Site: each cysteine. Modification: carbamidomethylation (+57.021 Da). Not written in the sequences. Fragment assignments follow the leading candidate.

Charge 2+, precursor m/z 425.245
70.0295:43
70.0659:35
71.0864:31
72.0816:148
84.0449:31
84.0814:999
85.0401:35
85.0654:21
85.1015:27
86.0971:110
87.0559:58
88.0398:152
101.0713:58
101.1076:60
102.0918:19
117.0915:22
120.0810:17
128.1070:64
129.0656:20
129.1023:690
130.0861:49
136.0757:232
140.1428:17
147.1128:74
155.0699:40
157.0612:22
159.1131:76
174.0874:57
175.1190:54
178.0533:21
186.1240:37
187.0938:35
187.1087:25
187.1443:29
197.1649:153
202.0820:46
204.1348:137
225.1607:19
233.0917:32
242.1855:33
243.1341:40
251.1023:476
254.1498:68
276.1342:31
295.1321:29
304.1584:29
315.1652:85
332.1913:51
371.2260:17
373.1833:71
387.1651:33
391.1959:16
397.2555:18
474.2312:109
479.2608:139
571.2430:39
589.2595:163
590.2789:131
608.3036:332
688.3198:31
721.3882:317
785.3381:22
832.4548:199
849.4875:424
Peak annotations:
y1 +K: 147.1128
y2 +G: 204.1348
y3 +Q: 332.1913
y4 +F: 479.2608
y5 +E: 608.3036
y6 +I: 721.3882
b2 +KI: 242.1855
b3 +E: 371.2260
y1-H2O: 129.1023
y1-NH3: 130.0861
y2-H2O: 186.1240
y2-NH3: 187.1087
y3-NH3: 315.1652
b2-NH3: 225.1607
a1: 101.1076
precursor: 849.4875
immonium E-H2O: 84.0449
immonium K-NH3: 84.0814
immonium L/I: 86.0971
immonium Q: 101.0713
immonium F: 120.0810
Best candidate: KIEFQGK
Probability: 0.99
Mods: none
Matched intensity: 55%
Cleavages seen: 6 of 6
Protein: Chalcone isomerase-like (SAMN05444388_103442, A0A1M7D2B4)
Protein positions: 35-41
Precursor neutral mass: 848.475 Da
Order taken from the database: none

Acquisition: The sample under study is from Flavobacterium johnsoniae. Recorded for this sample: strain: CJ1827 (streptomycin-resistant derivative of ATCC 17061); material: cell lysate; medium: Casitone Yeast Extract (CYE); extract: anti-GFP co-immunoprecipitation after DSSO cross-linking. Digest: trypsin. Acquisition was done on Q Exactive Plus. Fragment m/z values are singly charged equivalents where a charge could be assigned, and as recorded otherwise.